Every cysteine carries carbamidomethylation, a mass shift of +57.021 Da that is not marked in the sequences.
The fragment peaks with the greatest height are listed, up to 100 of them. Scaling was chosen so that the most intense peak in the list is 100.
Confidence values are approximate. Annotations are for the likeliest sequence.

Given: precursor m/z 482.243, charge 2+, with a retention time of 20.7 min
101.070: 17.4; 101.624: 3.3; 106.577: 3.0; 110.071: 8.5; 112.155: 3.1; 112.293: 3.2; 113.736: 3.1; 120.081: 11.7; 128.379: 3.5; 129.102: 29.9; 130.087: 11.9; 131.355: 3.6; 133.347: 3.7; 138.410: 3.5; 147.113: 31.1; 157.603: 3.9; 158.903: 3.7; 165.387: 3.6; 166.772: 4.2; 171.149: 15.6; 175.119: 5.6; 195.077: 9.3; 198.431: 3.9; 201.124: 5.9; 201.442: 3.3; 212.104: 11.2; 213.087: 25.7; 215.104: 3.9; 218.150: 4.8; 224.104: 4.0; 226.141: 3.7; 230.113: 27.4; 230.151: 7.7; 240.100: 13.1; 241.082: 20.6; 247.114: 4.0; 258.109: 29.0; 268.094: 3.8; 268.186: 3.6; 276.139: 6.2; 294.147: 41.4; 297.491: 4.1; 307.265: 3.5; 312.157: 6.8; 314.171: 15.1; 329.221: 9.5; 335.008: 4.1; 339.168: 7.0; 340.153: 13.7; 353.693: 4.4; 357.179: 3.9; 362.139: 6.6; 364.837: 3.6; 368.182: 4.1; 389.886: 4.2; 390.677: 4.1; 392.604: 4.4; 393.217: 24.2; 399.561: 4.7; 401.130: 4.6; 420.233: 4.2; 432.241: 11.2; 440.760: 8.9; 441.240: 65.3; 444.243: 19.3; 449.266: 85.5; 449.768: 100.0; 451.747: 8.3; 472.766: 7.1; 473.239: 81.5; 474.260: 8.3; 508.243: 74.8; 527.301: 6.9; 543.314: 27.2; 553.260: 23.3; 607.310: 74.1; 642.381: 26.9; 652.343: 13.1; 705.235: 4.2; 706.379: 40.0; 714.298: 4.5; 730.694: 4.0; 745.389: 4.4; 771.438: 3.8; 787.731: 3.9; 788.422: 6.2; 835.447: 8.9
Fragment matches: 147.113 -> y1 +K, 294.147 -> y2 +M[+15.9949], 393.217 -> y3 +V, 508.243 -> y4 +D, 607.310 -> y5 +V, 706.379 -> y6 +V, 353.693 -> y6(2+), 258.109 -> b2 +QE, 357.179 -> b3 +V, 129.102 -> y1-H2O, 130.087 -> y1-NH3, 230.151 -> y2-CH4SO, 276.139 -> y2-H2O, 329.221 -> y3-CH4SO, 444.243 -> y4-CH4SO, 543.314 -> y5-CH4SO, 642.381 -> y6-CH4SO, 240.100 -> b2-H2O, 241.082 -> b2-NH3, 339.168 -> b3-H2O, 340.153 -> b3-NH3, 553.260 -> b5-H2O, 101.070 -> a1, 230.113 -> a2, 473.239 -> prec-H2O(2+), 215.104 -> internal-VD, 314.171 -> internal-VVD, 362.139 -> internal-DVM[+15.9949]
Candidate peptides:
1. QEVVDVM[+15.9949]K: 0.99
Molecular formula: C40H70N10O15S; Theoretical neutral mass: 962.4743 Da; Matched intensity: 55%; Bonds covered: 6 of 7; Source protein: Golgin subfamily A member 4 (GOLGA4, Q13439); Location: 464-471; Stretches of unproven order: Q1-E2

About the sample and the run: organism=Homo sapiens. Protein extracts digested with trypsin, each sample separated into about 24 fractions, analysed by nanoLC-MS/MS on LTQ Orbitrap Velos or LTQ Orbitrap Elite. The protease here was trypsin. Frag. method: HCD.